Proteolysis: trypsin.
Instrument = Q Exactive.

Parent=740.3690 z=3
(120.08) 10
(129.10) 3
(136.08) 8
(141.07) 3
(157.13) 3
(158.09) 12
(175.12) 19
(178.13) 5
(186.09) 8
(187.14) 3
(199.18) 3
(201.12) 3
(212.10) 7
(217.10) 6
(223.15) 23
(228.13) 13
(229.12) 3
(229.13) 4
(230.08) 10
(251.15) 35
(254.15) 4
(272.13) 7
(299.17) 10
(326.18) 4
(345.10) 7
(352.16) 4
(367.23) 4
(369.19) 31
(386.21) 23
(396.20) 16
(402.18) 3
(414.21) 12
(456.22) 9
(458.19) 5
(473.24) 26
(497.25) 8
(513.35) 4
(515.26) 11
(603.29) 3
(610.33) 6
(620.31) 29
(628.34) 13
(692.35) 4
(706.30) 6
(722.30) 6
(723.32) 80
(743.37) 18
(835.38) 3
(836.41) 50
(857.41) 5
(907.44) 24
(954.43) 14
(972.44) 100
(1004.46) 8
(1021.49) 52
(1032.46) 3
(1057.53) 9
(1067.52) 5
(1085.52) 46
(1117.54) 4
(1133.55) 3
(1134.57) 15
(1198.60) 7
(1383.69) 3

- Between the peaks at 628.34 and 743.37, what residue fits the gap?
  Here the gap is 115.03, a match for aspartate (D) with its residue mass of 115.03.

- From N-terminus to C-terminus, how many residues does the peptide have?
  It has 20 residues.

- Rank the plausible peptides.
  HLYTLDGGDIINALCFSPNR, almost certain, 99%

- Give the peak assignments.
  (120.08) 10 F immonium
(129.10) 3 unassigned
(136.08) 8 Y immonium
(141.07) 3 unassigned
(157.13) 3 unassigned
(158.09) 12 y1-NH3
(175.12) 19 y1
(178.13) 5 unassigned
(186.09) 8 int. NA
(187.14) 3 unassigned
(199.18) 3 unassigned
(201.12) 3 int. LD-CO
(212.10) 7 int. PN
(217.10) 6 int. LC
(223.15) 23 a2
(228.13) 13 int. IN
(229.12) 3 int. LD
(229.13) 4 unassigned
(230.08) 10 int. DGG
(251.15) 35 b2
(254.15) 4 unassigned
(272.13) 7 y2-NH3
(299.17) 10 int. INA
(326.18) 4 unassigned
(345.10) 7 int. DGGD
(352.16) 4 unassigned
(367.23) 4 unassigned
(369.19) 31 y3-NH3
(386.21) 23 y3
(396.20) 16 b3-H2O
(402.18) 3 int. NALC
(414.21) 12 b3
(456.22) 9 y4-NH3
(458.19) 5 unassigned
(473.24) 26 y4
(497.25) 8 b4-H2O
(513.35) 4 unassigned
(515.26) 11 b4
(603.29) 3 y5-NH3
(610.33) 6 b5-H2O
(620.31) 29 y5
(628.34) 13 b5
(692.35) 4 b13++
(706.30) 6 y6-NH3
(722.30) 6 unassigned
(723.32) 80 y6
(743.37) 18 b6
(835.38) 3 unassigned
(836.41) 50 y7
(857.41) 5 b8
(907.44) 24 y8
(954.43) 14 b9-H2O
(972.44) 100 b9
(1004.46) 8 y9-NH3
(1021.49) 52 y9
(1032.46) 3 unassigned
(1057.53) 9 a10
(1067.52) 5 b10-H2O
(1085.52) 46 b10
(1117.54) 4 y10-NH3
(1133.55) 3 unassigned
(1134.57) 15 y10
(1198.60) 7 b11
(1383.69) 3 b13

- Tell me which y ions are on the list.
  y1, y3, y4, y5, y6, y7, y8, y9 and y10.

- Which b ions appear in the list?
  b2, b3, b4, b5, b6, b8, b9, b10, b11 and b13.

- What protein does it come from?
  Small ribosomal subunit protein RACK1 (Rack1, P68040), residues 226 to 245.

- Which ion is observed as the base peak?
  Assignment for m/z 972.44: b9, i.e. the first 9 residues (HLYTLDGGD), charge 1+.